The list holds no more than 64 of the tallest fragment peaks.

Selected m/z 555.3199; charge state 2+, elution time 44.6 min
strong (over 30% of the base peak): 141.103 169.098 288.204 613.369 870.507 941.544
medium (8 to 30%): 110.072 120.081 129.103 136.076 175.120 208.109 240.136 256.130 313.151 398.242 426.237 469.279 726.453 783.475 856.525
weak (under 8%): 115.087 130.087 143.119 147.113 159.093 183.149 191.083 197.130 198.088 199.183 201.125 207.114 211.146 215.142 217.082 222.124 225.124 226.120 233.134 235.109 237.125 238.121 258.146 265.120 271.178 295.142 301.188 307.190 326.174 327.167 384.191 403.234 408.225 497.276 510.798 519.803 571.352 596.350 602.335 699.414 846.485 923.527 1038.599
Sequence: APASGLPIDLR
How sure: 0.99
Competing matches: nothing close
Modified residues: none
Theoretical neutral mass: 1108.6241 Da
Error: +1.1 ppm
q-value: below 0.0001
Precursor neutral mass: 1108.625 Da
Peak assignments: 141.103 (a2), 169.098 (b2), 175.120 (y1), 183.149 (int. LP-CO), 211.146 (int. LP), 222.124 (b3-H2O), 238.121 (int. PAS-H2O), 240.136 (b3), 256.130 (int. PAS), 258.146 (int. SGL), 271.178 (y2-NH3), 288.204 (y2), 307.190 (y5 2+), 313.151 (int. PASG), 326.174 (int. PID), 327.167 (b4), 384.191 (b5), 403.234 (y3), 426.237 (int. PASGL), 469.279 (a6), 497.276 (b6), 510.798 (y10-H2O 2+), 519.803 (y10 2+), 613.369 (y5), 726.453 (y6), 783.475 (y7), 870.507 (y8), 923.527 (y9-H2O), 941.544 (y9), 1038.599 (y10)

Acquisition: The digesting enzyme was trypsin. Peptide fragmentation: HCD.